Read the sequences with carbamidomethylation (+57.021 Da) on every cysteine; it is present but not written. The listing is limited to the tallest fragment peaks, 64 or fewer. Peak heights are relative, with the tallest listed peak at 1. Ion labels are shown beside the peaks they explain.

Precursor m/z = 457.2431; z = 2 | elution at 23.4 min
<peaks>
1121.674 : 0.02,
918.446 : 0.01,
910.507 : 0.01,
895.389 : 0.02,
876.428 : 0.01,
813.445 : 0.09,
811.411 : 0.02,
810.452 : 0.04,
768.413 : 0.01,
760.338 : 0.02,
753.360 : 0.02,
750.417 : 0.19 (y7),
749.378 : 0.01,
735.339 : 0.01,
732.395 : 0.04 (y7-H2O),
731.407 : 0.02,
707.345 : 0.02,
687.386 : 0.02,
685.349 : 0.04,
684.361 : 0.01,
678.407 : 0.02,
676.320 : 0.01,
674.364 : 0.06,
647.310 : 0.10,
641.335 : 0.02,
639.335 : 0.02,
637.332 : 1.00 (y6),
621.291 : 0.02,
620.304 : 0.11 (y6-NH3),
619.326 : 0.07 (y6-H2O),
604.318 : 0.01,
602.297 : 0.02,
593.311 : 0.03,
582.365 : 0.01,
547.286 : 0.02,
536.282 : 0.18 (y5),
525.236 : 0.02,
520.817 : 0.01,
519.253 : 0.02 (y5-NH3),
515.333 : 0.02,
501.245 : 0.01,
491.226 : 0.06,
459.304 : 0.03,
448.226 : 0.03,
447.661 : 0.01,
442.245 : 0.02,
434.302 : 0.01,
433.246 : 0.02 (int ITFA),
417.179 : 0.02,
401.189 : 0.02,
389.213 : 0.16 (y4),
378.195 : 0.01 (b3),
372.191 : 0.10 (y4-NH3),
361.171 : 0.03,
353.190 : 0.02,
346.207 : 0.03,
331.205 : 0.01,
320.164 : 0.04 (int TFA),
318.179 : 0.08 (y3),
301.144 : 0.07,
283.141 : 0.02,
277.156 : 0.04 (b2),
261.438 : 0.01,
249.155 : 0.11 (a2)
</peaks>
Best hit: YITFANGK
Estimated probability: 0.99
Other contenders: nothing close
Chemical formula: C43H64N10O12
Cleavages seen: 5 of 7
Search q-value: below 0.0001
Species: Flavobacterium johnsoniae
Order taken from the database: N6-K8

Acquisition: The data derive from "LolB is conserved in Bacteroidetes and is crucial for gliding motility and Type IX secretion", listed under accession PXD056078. Species of origin: Flavobacterium johnsoniae. The proteins had been digested by trypsin. The instrument was timsTOF Pro.